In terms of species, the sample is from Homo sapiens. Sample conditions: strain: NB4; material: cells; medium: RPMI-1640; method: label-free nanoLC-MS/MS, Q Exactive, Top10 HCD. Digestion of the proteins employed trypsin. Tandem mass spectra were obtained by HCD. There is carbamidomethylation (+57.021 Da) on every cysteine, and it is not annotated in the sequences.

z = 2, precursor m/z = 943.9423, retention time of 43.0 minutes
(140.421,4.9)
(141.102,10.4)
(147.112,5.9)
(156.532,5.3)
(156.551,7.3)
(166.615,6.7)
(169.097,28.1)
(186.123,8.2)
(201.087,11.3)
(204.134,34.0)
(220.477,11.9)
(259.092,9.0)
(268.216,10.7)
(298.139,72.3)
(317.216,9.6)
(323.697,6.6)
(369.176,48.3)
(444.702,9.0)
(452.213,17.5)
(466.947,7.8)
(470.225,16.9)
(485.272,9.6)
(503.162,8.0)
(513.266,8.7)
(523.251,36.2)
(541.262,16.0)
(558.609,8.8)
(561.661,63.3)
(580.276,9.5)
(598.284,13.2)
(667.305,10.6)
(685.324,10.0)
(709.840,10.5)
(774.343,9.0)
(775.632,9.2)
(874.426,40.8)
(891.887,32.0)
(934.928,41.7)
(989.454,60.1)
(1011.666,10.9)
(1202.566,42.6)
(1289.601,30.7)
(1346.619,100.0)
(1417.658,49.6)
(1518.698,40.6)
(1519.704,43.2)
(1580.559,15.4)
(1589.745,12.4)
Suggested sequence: PAEATAGSGGVN(+0.98)GGEEQGLGK (99%)
Precursor error: +2.5 ppm
Share of listed intensity explained: 77%
Bonds covered: 12 of 20
Neutral mass: 1885.870 Da
Residues whose order the peaks leave open: P1-A2, G9-V11, G13-G18
Peak labels:
(140.421,4.9) [none]
(141.102,10.4) [a2]
(147.112,5.9) [y1]
(156.532,5.3) [none]
(156.551,7.3) [none]
(166.615,6.7) [none]
(169.097,28.1) [b2]
(186.123,8.2) [y2-H2O]
(201.087,11.3) [AE internal]
(204.134,34.0) [y2]
(220.477,11.9) [none]
(259.092,9.0) [EE internal]
(268.216,10.7) [none]
(298.139,72.3) [b3]
(317.216,9.6) [y3]
(323.697,6.6) [none]
(369.176,48.3) [b4]
(444.702,9.0) [none]
(452.213,17.5) [b5-H2O]
(466.947,7.8) [none]
(470.225,16.9) [b5]
(485.272,9.6) [y5-NH3]
(503.162,8.0) [none]
(513.266,8.7) [a6]
(523.251,36.2) [b6-H2O]
(541.262,16.0) [b6]
(558.609,8.8) [none]
(561.661,63.3) [none]
(580.276,9.5) [b7-H2O]
(598.284,13.2) [b7]
(667.305,10.6) [b8-H2O]
(685.324,10.0) [none]
(709.840,10.5) [none]
(774.343,9.0) [none]
(775.632,9.2) [none]
(874.426,40.8) [y9]
(891.887,32.0) [none]
(934.928,41.7) [precursor-H2O^2+]
(989.454,60.1) [y10]
(1011.666,10.9) [none]
(1202.566,42.6) [y13]
(1289.601,30.7) [y14]
(1346.619,100.0) [y15]
(1417.658,49.6) [y16]
(1518.698,40.6) [y17]
(1519.704,43.2) [y17 M+1]
(1580.559,15.4) [none]
(1589.745,12.4) [y18]